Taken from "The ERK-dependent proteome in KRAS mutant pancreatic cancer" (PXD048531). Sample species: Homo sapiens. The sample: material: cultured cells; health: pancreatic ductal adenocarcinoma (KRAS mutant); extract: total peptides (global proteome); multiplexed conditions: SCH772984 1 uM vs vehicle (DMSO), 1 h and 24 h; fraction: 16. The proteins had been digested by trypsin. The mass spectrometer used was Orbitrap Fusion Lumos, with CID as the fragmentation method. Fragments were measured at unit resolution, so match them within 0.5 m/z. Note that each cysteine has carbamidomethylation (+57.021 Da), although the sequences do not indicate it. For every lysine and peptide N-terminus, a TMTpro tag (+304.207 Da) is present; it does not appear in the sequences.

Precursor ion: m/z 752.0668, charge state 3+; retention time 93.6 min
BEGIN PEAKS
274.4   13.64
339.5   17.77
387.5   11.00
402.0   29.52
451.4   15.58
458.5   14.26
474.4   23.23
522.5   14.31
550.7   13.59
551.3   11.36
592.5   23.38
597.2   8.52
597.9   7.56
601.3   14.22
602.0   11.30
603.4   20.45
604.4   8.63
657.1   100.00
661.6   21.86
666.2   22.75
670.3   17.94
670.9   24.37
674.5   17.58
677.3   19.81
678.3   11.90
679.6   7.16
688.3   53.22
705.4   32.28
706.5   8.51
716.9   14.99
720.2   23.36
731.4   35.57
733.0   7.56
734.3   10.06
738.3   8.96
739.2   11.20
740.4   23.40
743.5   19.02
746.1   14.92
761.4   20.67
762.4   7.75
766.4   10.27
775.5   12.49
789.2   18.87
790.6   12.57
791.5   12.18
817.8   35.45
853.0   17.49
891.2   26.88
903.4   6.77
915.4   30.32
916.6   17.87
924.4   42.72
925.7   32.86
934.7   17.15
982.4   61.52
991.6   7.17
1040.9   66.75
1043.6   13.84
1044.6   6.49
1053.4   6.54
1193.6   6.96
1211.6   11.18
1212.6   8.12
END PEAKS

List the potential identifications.
ALTDPIQGTEYSAESLVR 99%

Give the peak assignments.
[(474.4, "y4"), (592.5, "b9-H2O²⁺"), (601.3, "b9²⁺"), (603.4, "y5"), (604.4, "y5 M+1"), (657.1, "b10-H2O²⁺"), (670.3, "y12²⁺"), (674.5, "y6"), (705.4, "b4"), (706.5, "b4 M+1"), (738.3, "b11-H2O²⁺"), (746.1, "p-H2O³⁺"), (761.4, "y7"), (762.4, "y7 M+1"), (766.4, "y14-H2O²⁺"), (775.5, "y14²⁺"), (891.2, "b14²⁺"), (915.4, "b6"), (924.4, "y8"), (925.7, "b15-H2O²⁺"), (934.7, "b15²⁺"), (1040.9, "b17²⁺"), (1043.6, "b7"), (1044.6, "b7 M+1"), (1053.4, "y9"), (1193.6, "y11-H2O"), (1211.6, "y11"), (1212.6, "y11 M+1")]

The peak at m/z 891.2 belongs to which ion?
The peak at m/z 891.2 comes from b14²⁺, that is, the first 14 residues (ALTDPIQGTEYSAE), charge 2+.

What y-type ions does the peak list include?
y4, y5, y6, y7, y8, y9, y11, y12 and y14.

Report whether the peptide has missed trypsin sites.
Missed cleavages: none.